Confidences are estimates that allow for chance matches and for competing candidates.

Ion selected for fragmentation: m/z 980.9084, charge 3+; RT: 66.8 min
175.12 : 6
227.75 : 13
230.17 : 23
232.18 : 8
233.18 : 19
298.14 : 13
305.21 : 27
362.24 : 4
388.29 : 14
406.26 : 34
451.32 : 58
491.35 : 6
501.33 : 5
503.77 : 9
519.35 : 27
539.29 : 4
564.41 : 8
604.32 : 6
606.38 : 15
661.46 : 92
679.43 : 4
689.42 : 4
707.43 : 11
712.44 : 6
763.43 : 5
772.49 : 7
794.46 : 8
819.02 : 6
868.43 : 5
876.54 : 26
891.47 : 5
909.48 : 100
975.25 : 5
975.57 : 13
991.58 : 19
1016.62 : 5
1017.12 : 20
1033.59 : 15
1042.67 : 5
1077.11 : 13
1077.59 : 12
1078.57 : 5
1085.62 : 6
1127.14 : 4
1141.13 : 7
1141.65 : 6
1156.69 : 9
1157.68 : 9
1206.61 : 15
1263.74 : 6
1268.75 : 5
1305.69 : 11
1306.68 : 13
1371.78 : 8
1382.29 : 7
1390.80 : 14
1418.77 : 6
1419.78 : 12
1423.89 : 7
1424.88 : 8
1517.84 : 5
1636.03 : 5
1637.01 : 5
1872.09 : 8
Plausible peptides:
#1 (tmtpro)-TISTSDPAEVLVK(tmtpro)N(deam)SQPIK(tmtpro) [confident, 98%]
PTMs: a TMTpro tag on the N-terminus, a TMTpro tag on K13, deamidation on N14 and a TMTpro tag on K19
Theoretical neutral mass: 2939.7001 Da
Precursor error: +1.1 ppm
Bond coverage: 16 of 18
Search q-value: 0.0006
Taxon: Homo sapiens
Stretches of unproven order: P7-A8, S15-Q16
Peak identities: 298.14 is int. PAE, 305.21 is cleaved tag, 406.26 is b1, 451.32 is y1, 491.35 is a2, 501.33 is b2-H2O, 519.35 is b2, 564.41 is y2, 606.38 is b3, 661.46 is y3, 679.43 is a4, 689.42 is b4-H2O, 707.43 is b4, 712.44 is y7²⁺, 763.43 is int. K(tmtpro)N(deam)SQ, 772.49 is y4-NH3, 794.46 is b5, 876.54 is y5, 891.47 is b6-H2O, 909.48 is b6, 975.57 is b13²⁺, 991.58 is y6, 1016.62 is y13²⁺, 1077.59 is b8, 1206.61 is b9, 1305.69 is b10, 1306.68 is b10 isotope, 1418.77 is b11, 1423.89 is y7, 1517.84 is b12, 1636.03 is y9

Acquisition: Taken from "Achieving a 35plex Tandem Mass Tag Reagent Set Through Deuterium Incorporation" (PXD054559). The material is from Homo sapiens. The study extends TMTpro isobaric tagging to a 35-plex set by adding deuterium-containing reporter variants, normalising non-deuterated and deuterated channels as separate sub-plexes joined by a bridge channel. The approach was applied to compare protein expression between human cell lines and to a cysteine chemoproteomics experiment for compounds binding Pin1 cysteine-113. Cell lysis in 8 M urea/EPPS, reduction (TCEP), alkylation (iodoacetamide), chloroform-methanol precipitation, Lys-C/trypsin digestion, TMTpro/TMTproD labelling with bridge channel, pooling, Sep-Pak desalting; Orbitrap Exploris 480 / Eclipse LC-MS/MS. Sample conditions: material: cells. Digested with trypsin. Fragmentation used: HCD.